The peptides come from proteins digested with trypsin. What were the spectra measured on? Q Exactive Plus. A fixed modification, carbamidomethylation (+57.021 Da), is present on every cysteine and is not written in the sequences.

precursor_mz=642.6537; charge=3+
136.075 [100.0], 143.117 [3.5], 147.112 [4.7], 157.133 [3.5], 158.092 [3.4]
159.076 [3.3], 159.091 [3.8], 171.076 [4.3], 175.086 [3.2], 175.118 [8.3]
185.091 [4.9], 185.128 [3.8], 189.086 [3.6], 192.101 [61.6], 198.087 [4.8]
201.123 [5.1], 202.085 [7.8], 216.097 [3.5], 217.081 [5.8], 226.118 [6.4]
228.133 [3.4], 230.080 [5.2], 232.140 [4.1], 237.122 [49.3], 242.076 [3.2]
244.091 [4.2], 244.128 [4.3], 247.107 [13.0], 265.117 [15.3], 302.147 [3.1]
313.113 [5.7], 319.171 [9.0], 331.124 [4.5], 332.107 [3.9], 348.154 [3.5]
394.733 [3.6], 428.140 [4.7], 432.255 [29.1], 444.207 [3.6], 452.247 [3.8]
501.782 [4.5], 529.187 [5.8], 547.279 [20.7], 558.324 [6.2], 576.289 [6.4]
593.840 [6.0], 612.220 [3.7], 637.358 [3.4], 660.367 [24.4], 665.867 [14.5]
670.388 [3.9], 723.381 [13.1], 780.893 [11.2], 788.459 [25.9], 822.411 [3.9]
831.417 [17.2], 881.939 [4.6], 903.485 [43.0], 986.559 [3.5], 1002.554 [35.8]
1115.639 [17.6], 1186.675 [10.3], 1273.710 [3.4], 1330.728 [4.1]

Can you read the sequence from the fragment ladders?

Neutral mass 1924.939 Da (precursor m/z 642.6537, 3+).

Beginning at water plus a proton (19.018), read the y ions from the C-terminus:
y1 175.118: +156.100 = R
y2 232.140: +57.022 = G
y3 319.171: +87.031 = S
y4 432.255: +113.084 = L/I
y5 547.279: +115.024 = D
y6 660.367: +113.088 = L/I
y7 788.459: +128.092 = K
y8 903.485: +115.026 = D
y9 1002.554: +99.069 = V
y10 1115.639: +113.085 = L/I
y11 1186.675: +71.036 = A
y12 1273.710: +87.035 = S
y13 1330.728: +57.018 = G
From: last y ion; to: whole peptide (MH+); difference: 595.22 = a stretch of undetermined residues

Sequence with mass gaps: [gap 595.22]GSALVDKLDLSGR. Read L as L or I.

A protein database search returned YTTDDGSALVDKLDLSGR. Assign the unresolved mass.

595.22 Da is YTTDD, whose residues add up to 595.213.
Calculated mass 1924.938 Da; observed 1924.939 Da.

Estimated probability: 99%
Peak assignments:
immonium Y	136.08
AL-CO internal	157.13
y1-NH3+	158.09
SA internal	159.08
y1+	175.12
AL internal	185.13
TD-CO internal	189.09
GSA-H2O internal	198.09
LS internal	201.12
GSA internal	216.10
TD internal	217.08
y2+	232.14
a2+	237.12
DK internal	244.13
b2-H2O+	247.11
b2+	265.12
y3-NH3+	302.15
y3+	319.17
DGSA internal	331.12
TDD internal	332.11
b3-H2O+	348.15
y7++	394.73
y4+	432.26
y8++	452.25
y9++	501.78
y5+	547.28
y10++	558.32
y11++	593.84
y12++	637.36
y6+	660.37
y13++	665.87
y14++	723.38
y15++	780.89
y7+	788.46
y16-H2O++	822.41
y16++	831.42
y17++	881.94
y8+	903.49
y9+	1002.55
y10+	1115.64
y11+	1186.68
y12+	1273.71
y13+	1330.73